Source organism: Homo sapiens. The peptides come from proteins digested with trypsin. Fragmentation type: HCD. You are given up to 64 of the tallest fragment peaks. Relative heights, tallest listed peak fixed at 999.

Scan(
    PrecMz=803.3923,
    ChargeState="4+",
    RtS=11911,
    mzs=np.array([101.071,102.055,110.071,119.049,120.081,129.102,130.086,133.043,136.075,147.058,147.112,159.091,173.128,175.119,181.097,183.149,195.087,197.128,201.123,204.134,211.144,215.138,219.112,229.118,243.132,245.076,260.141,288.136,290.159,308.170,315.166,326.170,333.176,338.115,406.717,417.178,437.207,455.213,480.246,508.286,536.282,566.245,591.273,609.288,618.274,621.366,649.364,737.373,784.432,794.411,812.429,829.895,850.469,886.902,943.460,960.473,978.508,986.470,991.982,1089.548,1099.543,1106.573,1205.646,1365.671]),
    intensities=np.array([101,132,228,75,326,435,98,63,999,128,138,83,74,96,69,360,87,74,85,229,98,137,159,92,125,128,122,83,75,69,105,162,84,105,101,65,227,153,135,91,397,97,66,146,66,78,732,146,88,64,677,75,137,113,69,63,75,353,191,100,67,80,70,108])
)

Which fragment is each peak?
147.112: y1 | 204.134: y2 | 333.176: y3 | 480.246: y4 | 609.288: y5 | 737.373: y6 | 850.469: y7 | 978.508: y8 | 1106.573: y9 | 1205.646: y10 | 1365.671: y11 | 886.902: y14++ | 943.460: y15++ | 991.982: y16++ | 986.470: b8 | 1099.543: b9 | 129.102: y1-H2O | 130.086: y1-NH3 | 315.166: y3-H2O | 591.273: y5-H2O | 1089.548: y9-NH3 | 326.170: internal PID | 455.213: internal EPID | 618.274: internal PIDEY | 101.071: immonium Q | 102.055: immonium E | 110.071: immonium H | 120.081: immonium F | 133.043: immonium C(cam) | 136.075: immonium Y

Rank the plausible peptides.
[+43.0058]-HGLEVIYMIEPIDEYC[+57.0215]VQQLKEFEGK
Confidence: very high

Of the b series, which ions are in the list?
b8 and b9.